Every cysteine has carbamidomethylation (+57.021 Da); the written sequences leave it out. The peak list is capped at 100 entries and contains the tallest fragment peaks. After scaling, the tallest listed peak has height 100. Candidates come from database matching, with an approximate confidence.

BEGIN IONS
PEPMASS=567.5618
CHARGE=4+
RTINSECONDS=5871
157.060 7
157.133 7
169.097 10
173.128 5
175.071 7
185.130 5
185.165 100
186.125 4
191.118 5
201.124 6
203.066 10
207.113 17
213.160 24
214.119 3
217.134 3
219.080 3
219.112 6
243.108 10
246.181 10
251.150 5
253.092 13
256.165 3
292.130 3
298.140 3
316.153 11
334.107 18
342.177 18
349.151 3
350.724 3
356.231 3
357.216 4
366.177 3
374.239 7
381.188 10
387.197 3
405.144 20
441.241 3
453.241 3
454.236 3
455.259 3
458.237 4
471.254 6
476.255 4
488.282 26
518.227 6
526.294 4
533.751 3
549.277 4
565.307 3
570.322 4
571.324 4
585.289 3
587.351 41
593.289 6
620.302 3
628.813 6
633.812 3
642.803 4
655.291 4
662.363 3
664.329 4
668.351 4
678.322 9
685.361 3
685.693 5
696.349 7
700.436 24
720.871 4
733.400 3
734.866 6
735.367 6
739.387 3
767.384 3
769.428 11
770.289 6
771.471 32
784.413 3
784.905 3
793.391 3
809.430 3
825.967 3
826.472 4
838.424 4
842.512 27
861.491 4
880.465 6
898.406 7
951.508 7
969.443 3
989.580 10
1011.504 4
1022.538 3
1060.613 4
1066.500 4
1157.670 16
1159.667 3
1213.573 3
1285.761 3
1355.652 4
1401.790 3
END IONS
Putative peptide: VLSDMAIHDKPAFAAIVNQVK
Assignment confidence: 99%
Modifications: none
Calculated mass: 2266.2144 Da
Precursor mass error: +1.6 ppm
Intensity explained: 72%
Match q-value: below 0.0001
Precursor neutral mass: 2266.218 Da
Assigned peaks:
246.181: y(2)
374.239: y(3)
488.282: y(4)
587.351: y(5)
700.436: y(6)
350.724: y(6)(2+)
771.471: y(7)
842.512: y(8)
989.580: y(9)
1060.613: y(10)
1157.670: y(11)
1285.761: y(12)
769.428: y(14)(2+)
825.967: y(15)(2+)
861.491: y(16)(2+)
685.693: y(19)(3+)
213.160: b(2)
356.231: y(3)-18
357.216: y(3)-17
471.254: y(4)-17
570.322: y(5)-17
185.165: a(2)
157.133: int AI-28
169.097: int PA
173.128: int LS-28
175.071: int SD-28
185.130: int AI
186.125: int VN-28
191.118: int AF-28
201.124: int LS
203.066: int SD
214.119: int VN
219.112: int AF
243.108: int NQ
251.150: int IH
253.092: int HD
256.165: int AAI
298.140: int LSD-18
316.153: int LSD
334.107: int SDM
342.177: int VNQ
366.177: int IHD
381.188: int HDK
405.144: int SDMA
455.259: int IVNQ
458.237: int PAFAA
571.324: int PAFAAI
826.472: y(15)(2+)+i

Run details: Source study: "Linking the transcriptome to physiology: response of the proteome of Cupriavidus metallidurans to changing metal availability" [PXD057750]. The sample under study is from Cupriavidus metallidurans CH34. Recorded for this sample: medium: Tris-buffered mineral salt medium with sodium gluconate. enzyme=trypsin. The instrument was Orbitrap Exploris 480, and the fragmentation method was HCD.